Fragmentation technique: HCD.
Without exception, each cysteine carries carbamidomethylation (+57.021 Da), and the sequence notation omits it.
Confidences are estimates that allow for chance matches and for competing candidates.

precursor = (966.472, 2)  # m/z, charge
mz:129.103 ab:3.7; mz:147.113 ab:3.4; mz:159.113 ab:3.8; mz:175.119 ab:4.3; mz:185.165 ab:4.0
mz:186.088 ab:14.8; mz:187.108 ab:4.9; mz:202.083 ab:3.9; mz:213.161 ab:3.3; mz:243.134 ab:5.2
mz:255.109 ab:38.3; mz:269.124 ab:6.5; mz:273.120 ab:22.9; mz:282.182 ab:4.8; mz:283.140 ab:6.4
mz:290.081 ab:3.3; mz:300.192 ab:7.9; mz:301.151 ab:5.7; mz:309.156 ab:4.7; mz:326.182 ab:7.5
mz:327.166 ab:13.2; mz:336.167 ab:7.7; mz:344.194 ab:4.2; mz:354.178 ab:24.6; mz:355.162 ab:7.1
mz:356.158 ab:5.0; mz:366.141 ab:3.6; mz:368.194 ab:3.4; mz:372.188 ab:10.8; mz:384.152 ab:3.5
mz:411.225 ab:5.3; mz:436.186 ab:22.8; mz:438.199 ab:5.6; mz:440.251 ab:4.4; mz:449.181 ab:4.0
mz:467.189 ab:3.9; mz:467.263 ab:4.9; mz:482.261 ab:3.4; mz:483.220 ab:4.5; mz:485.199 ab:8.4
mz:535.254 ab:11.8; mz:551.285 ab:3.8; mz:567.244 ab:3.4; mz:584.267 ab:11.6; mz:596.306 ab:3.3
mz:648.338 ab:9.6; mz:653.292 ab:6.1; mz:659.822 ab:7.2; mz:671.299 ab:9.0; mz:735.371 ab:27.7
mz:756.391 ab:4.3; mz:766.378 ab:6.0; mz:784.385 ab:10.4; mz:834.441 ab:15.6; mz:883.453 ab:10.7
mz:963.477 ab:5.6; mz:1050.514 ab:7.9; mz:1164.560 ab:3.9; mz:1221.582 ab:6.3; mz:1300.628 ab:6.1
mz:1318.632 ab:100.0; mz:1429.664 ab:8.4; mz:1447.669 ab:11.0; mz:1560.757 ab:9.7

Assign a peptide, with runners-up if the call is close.
ANSVLEPGNSEVSLVCEK
Probability: 0.99

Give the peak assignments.
- y_1-18, 129.103
- y_1, 147.113
- internal-SV-28, 159.113
- internal-VL-28, 185.165
- b_2, 186.088
- internal-SV, 187.108
- internal-NS, 202.083
- internal-VL, 213.161
- internal-LE, 243.134
- b_3-18, 255.109
- internal-PGN, 269.124
- b_3, 273.120
- internal-SVL-18, 282.182
- internal-NSV-18, 283.140
- internal-CE, 290.081
- internal-SVL, 300.192
- internal-NSV, 301.151
- a_4, 344.194
- b_4-18, 354.178
- b_4-17, 355.162
- internal-PGNS, 356.158
- b_4, 372.188
- y_3, 436.186
- b_5-18, 467.263
- internal-PGNSE, 485.199
- y_4, 535.254
- internal-PGNSEV, 584.267
- b_6-18, 596.306
- y_5, 648.338
- y_12^2+, 659.822
- y_6, 735.371
- y_7, 834.441
- y_8, 963.477
- y_9, 1050.514
- y_10, 1164.560
- y_11, 1221.582
- y_12-18, 1300.628
- y_12, 1318.632
- y_13-18, 1429.664
- y_13, 1447.669
- y_14, 1560.757

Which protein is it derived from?
RNA-binding protein RO60 (RO60, P10155), residues 290 to 307.

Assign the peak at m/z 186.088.
It is b_2 at m/z 186.088: the first 2 residues (AN), charge 1+.

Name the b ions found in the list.
b2, b3 and b4.

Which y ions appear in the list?
y1, y3, y4, y5, y6, y7, y8, y9, y10, y11, y12, y13 and y14.